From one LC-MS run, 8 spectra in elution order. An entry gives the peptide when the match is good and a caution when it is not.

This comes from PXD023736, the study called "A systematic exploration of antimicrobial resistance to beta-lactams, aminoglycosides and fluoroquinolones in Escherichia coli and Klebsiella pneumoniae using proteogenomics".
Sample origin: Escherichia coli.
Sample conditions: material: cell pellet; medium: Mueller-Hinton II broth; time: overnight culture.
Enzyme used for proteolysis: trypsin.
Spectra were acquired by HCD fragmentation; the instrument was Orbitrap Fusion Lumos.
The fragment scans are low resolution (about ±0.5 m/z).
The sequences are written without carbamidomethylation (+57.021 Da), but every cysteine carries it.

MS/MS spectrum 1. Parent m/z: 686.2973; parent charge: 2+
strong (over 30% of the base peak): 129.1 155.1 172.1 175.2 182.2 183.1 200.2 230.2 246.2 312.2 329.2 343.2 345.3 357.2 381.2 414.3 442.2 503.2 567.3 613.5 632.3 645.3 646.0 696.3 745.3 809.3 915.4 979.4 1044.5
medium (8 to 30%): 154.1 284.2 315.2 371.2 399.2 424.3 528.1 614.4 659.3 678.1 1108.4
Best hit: QAESM[Oxidation]LESM[Oxidation]ASR (confident, 99%)
Molecular formula: C52H90N16O23S2; Error: -0.4 ppm; Backbone bonds with an ion: 6 of 11; Order not fixed by the main ion series: Q1-A2, S4-M5, S8-S11
Peaks accounted for:
y1	175.2
y5	567.3
y6	696.3
y7	809.3
b2	200.2
b3	329.2
y3-H2O	315.2
b2-H2O	182.2
b3-NH3	312.2
b4-NH3	399.2
b6-NH3	659.3
a2	172.1

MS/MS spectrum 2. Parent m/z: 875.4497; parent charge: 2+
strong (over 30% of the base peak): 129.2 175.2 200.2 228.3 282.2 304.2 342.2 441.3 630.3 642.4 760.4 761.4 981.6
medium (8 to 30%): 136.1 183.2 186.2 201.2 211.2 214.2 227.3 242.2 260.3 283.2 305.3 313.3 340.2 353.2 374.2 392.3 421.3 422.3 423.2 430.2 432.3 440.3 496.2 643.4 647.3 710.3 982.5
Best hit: TGTATSSYPLEPIAVDK (probable, 90%)
Molecular formula: C77H124N18O28; Error: +0.9 ppm; Backbone bonds with an ion: 4 of 16; Order not fixed by the main ion series: T1-T3, T5-Y8, P9-E11, P12-K17
Peaks accounted for:
y6	642.4
y9	981.6
y13++	710.3
b3	260.3
y1-H2O	129.2
b3-H2O	242.2
b4-H2O	313.3
b5 or y4	432.3
Imm-Y	136.1
y6 isotope	643.4
y9 isotope	982.5

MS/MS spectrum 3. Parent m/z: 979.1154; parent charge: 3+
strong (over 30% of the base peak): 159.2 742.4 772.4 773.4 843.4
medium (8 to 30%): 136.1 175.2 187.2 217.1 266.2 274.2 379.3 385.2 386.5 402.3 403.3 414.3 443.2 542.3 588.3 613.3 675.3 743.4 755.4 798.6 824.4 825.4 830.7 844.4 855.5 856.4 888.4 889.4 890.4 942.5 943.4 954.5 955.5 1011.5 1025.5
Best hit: SVTDVDSGESVSIPTEDISEPM[Oxidation]FHQGR (possible, 60%)
Peaks accounted for:
y1	175.2
y7	888.4
y14++	830.7
b2	187.2
b9	890.4
b4-H2O	385.2
a2	159.2
y7 isotope	889.4

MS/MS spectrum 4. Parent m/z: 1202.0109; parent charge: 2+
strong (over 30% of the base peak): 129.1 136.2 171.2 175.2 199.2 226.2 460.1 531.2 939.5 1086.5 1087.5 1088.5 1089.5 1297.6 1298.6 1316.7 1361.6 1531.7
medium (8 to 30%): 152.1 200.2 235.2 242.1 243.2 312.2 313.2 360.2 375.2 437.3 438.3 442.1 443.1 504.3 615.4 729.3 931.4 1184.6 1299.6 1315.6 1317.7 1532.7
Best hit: ENSM[Oxidation]ACVSFPTCPLAM[Oxidation]AEAER (possible, 60%)
Peaks accounted for:
y1	175.2
y3	375.2
y4	504.3
y12	1361.6
b2-H2O	226.2
b3-H2O	313.2
b4-H2O	460.1
b5-H2O	531.2

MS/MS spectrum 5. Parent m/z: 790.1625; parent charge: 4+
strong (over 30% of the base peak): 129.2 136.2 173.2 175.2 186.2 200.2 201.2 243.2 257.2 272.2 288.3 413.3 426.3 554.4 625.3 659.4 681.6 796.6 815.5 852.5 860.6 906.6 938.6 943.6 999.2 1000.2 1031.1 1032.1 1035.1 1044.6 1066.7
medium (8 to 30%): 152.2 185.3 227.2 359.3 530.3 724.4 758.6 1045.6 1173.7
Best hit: SLATAAGAVAGGVAGQGVQSAM[Oxidation]NKTQGVELEIR (probable, 90%)
Molecular formula: C131H225N41O47S; Error: +0.4 ppm; Backbone bonds with an ion: 15 of 32; Order not fixed by the main ion series: S1-L2, T4-V13, G15-Q16, G17-V18, S20-K24, L30-E31
Peaks accounted for:
y1	175.2
y2	288.3
y4	530.3
y5	659.4
y6	758.6
y7	815.5
y8	943.6
y9	1044.6
y14++	796.6
y15++	860.6
y17++	938.6
y19++	1031.1
y20++	1066.7
b2	201.2
b3	272.2
b5-H2O	426.3
b7-H2O	554.4
b9-H2O	724.4
a2	173.2
y9 isotope	1045.6

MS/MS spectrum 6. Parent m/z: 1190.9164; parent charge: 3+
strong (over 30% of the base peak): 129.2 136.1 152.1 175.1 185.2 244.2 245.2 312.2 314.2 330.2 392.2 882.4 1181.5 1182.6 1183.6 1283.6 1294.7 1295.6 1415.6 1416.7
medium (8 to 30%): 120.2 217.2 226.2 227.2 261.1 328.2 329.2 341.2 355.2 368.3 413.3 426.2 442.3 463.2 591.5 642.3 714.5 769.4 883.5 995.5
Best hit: RGAPNCLLLADLPFM[Oxidation]AYATPEQAFENAATVM[Oxidation]R (possible, 60%)
Peaks accounted for:
y1	175.1
b7	769.4
b8	882.4
b9	995.5
b11	1181.5
b11++	591.5
b12	1294.7
a1	129.2
Imm-F	120.2
Imm-Y	136.1
b11 isotope	1182.6
b12 isotope	1295.6

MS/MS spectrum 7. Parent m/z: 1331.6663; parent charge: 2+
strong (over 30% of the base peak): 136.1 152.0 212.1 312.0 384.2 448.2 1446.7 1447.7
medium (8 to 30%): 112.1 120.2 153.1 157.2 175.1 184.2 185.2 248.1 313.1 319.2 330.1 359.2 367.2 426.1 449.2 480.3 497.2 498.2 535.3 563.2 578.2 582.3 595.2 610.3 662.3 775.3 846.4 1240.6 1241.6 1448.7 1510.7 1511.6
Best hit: AIFPNPNGDLLPGM[Oxidation]YVTALVDEGSR (probable, 90%)
Molecular formula: C118H184N30O38S; Error: +2.7 ppm; Backbone bonds with an ion: 9 of 24; Order not fixed by the main ion series: A1-I2, F3-L11, P12-T17, G23-S24
Peaks accounted for:
y1	175.1
y3	319.2
y4	448.2
y5	563.2
y6	662.3
y7	775.3
y8	846.4
y14	1510.7
b2	185.2
a2 or y1-H2O	157.2
Imm-F	120.2
Imm-Y	136.1
y4 isotope	449.2
y14 isotope	1511.6

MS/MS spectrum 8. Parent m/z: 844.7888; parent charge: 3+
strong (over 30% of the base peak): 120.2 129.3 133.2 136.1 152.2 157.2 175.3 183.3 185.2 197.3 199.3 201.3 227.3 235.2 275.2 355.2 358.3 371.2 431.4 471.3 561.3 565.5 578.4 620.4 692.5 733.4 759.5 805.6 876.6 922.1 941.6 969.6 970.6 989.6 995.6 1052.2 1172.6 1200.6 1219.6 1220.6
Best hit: IAGYRPTPLCALDDLANLFGVKK (confident, 99%)
Molecular formula: C115H186N30O32S; Error: -4.9 ppm; Backbone bonds with an ion: 13 of 22; Order not fixed by the main ion series: I1-A2, G3-R5, P6-T7, P8-L9, N17-L18, G20-V21
Peaks accounted for:
y2	275.2
y4	431.4
y5	578.4
y7	805.6
y8	876.6
y9	989.6
y11	1219.6
b2	185.2
b5	561.3
b7	759.5
b9	969.6
b10++	565.5
b11	1200.6
a2	157.2
Imm-F	120.2
Imm-Y	136.1
b9 isotope	970.6
y11 isotope	1220.6